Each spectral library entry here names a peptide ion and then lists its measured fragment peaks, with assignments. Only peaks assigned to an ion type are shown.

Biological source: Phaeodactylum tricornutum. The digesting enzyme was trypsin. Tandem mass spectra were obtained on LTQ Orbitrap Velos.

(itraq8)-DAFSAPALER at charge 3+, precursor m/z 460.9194
```text
102.055 <4.00> <immonium E>
141.102 <8.42> <internal AP-CO>
169.097 <9.00> <internal AP>
175.119 <26.81> <y1+>
282.180 <3.76> <internal PAL>
287.134 <3.28> <y2-NH3+>
293.171 <33.47> <y5++>
417.245 <12.24> <y3+>
420.236 <46.63> <b1+>
463.278 <6.96> <a2+>
488.282 <27.34> <y4+>
491.273 <51.86> <b2+>
568.307 <5.86> <y5-NH3+>
585.335 <100.00> <y5+>
610.345 <8.17> <a3+>
638.343 <19.04> <b3+>
656.372 <11.88> <y6+>
707.363 <27.49> <b4-H2O+>
725.374 <11.43> <b4+>
743.404 <19.69> <y7+>
796.415 <5.45> <b5+>
```
Confidence in the match: 0.99

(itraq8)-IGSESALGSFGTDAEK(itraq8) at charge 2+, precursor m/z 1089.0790
```text
305.210 <52.35> <tag ion>
390.301 <18.52> <a1+>
418.292 <100.00> <b1+>
451.316 <62.87> <y1+>
475.315 <28.84> <b2+>
562.342 <13.95> <b3+>
580.359 <18.10> <y2+>
651.396 <40.62> <y3+>
691.393 <44.71> <b4+>
750.426 <13.77> <a5+>
760.418 <15.95> <b5-H2O+>
778.420 <40.11> <b5+>
821.461 <21.26> <a6+>
831.451 <16.33> <b6-H2O+>
849.458 <62.24> <b6+>
924.481 <15.04> <y6+>
962.534 <38.93> <b7+>
1019.569 <13.43> <b8+>
1106.602 <17.79> <b9+>
```
Confidence in the match: 0.99

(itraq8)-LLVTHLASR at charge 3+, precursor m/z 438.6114
```text
110.071 <64.16> <immonium H>
158.092 <4.19> <y1-NH3+>
175.119 <16.36> <y1+>
211.119 <3.87> <internal TH-CO>
223.155 <5.33> <internal HL-CO>
239.114 <12.27> <internal TH>
245.124 <6.08> <y2-NH3+>
251.150 <7.73> <internal HL>
262.151 <4.69> <y2+>
292.169 <38.89> <y5++>
315.178 <2.27> <y3-H2O+>
316.161 <3.71> <y3-NH3+>
322.187 <7.84> <internal HLA>
333.188 <39.82> <y3+>
342.693 <19.90> <y6++>
352.197 <4.68> <internal THL>
390.298 <6.74> <a1+>
392.227 <3.38> <y7++>
418.293 <100.00> <b1+>
423.238 <2.26> <internal THLA>
425.775 <3.07> <b5-H2O++>
429.245 <3.28> <y4-NH3+>
432.607 <7.96> <p-H2O+++>
434.781 <6.58> <b5++>
446.272 <79.44> <y4+>
503.383 <9.56> <a2+>
531.377 <84.47> <b2+>
566.303 <3.56> <y5-NH3+>
583.331 <51.76> <y5+>
602.452 <4.93> <a3+>
630.446 <27.05> <b3+>
666.367 <5.17> <y6-H2O+>
667.354 <3.46> <y6-NH3+>
684.379 <60.60> <y6+>
713.483 <15.60> <b4-H2O+>
731.493 <19.53> <b4+>
783.447 <18.01> <y7+>
896.528 <5.75> <y8+>
```
Confidence in the match: 0.99

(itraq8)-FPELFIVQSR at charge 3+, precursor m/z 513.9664
```text
158.092 <6.41> <y1-NH3+>
175.119 <19.97> <y1+>
199.107 <9.76> <internal PE-CO>
227.102 <17.37> <internal PE>
228.134 <4.32> <internal VQ>
233.165 <13.79> <internal LF-CO>
245.126 <4.87> <y2-NH3+>
261.158 <9.89> <internal LF>
262.149 <6.37> <y2+>
340.187 <6.44> <internal PEL>
373.183 <6.40> <y3-NH3+>
390.209 <22.72> <y3+>
424.285 <11.35> <a1+>
452.278 <100.00> <b1+>
472.254 <4.65> <y4-NH3+>
489.277 <67.43> <y4+>
544.806 <3.52> <y9++>
602.362 <63.04> <y5+>
650.384 <4.05> <a3+>
678.373 <58.35> <b3+>
749.430 <64.45> <y6+>
791.459 <29.49> <b4+>
862.511 <23.83> <y7+>
938.523 <10.42> <b5+>
973.545 <4.35> <y8-H2O+>
991.563 <10.73> <y8+>
```
Confidence in the match: 0.99